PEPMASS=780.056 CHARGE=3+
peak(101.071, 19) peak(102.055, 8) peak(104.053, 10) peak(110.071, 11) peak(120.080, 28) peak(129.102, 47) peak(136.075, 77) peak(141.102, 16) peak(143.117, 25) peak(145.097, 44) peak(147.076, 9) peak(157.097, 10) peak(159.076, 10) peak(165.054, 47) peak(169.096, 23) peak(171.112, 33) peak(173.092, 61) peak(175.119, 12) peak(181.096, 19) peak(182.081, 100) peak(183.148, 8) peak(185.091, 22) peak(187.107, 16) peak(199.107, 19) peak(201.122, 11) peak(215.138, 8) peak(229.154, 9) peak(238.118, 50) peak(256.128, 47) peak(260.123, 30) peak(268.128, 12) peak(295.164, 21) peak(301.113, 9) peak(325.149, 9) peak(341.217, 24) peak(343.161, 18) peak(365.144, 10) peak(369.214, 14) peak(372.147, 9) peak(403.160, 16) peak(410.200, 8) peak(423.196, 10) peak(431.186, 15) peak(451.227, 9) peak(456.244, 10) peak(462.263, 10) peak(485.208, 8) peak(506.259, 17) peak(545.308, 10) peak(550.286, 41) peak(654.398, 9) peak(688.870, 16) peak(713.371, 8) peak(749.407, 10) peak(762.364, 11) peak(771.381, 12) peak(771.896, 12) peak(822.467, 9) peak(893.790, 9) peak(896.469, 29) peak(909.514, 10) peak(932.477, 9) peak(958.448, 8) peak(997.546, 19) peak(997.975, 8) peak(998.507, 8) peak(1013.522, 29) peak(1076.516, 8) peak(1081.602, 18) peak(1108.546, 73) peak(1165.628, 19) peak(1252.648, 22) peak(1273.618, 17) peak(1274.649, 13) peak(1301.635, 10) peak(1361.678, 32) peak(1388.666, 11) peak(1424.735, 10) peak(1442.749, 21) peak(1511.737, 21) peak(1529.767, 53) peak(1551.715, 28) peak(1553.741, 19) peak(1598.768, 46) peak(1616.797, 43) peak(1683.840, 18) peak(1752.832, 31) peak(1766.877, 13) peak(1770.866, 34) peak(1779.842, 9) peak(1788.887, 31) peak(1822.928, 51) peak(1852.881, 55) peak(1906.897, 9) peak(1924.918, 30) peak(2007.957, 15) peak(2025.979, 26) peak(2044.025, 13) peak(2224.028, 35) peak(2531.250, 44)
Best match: TASPAPSTRVITNQYNSPTGLY - probable
Modifications: none
Bonds covered: 7 of 21
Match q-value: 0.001
Precursor neutral mass: 2337.146 Da
Fragment matches: {"182.081": "y1", "295.164": "y2", "550.286": "y5", "173.092": "b2", "260.123": "b3", "1081.602": "b11", "1424.735": "b14", "1788.887": "b17", "2044.025": "b20", "410.200": "b5-18", "1165.628": "b12-17", "1683.840": "b16-18", "1770.866": "b17-18", "2025.979": "b20-18", "145.097": "a2", "238.118": "ASP-18 internal", "256.128": "ASP internal", "365.144": "YNS internal", "369.214": "PTGL internal", "101.071": "immonium Q", "136.075": "immonium Y"}
Further peaks fit a co-eluting peptide: IGGDAATTVNNNTPDFGFGGQKR (3+), giving b2 171.112, y1 175.119, b4 343.161, y7 749.407, y8 896.469, y10 1108.546, y17 1852.881, y22 2224.028

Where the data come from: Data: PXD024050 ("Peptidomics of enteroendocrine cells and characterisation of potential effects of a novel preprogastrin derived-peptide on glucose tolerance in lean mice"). The sample originates from Mus musculus. FACS-sorted cells or tissue homogenised in 6 M guanidine HCl, 80% acetonitrile precipitation, HLB µElution SPE, reduction and alkylation; nano-flow LC-MS/MS on Q Exactive Plus, data-dependent acquisition, PEAKS identification. Data were acquired on peptides that had not been treated with a protease.